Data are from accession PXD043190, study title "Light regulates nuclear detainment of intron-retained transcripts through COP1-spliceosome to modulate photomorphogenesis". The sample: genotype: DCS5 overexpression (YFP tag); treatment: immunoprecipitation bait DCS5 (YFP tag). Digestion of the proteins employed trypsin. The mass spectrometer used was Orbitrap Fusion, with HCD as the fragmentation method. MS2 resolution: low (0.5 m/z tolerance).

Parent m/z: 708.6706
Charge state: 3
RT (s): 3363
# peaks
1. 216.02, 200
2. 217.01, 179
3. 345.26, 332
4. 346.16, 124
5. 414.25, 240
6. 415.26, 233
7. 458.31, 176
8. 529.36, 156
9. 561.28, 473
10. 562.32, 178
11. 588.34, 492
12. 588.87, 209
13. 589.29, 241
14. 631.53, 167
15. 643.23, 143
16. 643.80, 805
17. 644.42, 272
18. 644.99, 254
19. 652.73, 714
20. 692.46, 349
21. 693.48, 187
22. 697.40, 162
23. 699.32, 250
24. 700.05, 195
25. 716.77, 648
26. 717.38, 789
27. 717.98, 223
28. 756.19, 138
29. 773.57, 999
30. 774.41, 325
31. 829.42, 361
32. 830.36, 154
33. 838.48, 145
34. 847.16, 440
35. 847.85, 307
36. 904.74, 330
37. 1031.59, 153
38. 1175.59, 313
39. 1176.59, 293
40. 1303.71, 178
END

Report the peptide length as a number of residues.
Number of residues: 19.

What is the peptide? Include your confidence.
ESTNFLEQGSSDHYAIGLR
Estimated probability: 0.99
Also possible: none in contention

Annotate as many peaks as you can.
773.57 (y14++), 652.73 (y12++), 716.77 (b13++ or y13++), 588.34 (y11++), 561.28 (b5-H2O), 847.16 (y15++), 829.42 (y7), 692.46 (y6), 345.26 (y3), 1175.59 (y11), 1176.59 (y11 13C), 414.25 (b4-H2O), 693.48 (y6 13C), 1303.71 (y12), 562.32 (b5-H2O 13C), 458.31 (y4), 529.36 (y5), 830.36 (y7 13C), 1031.59 (y9)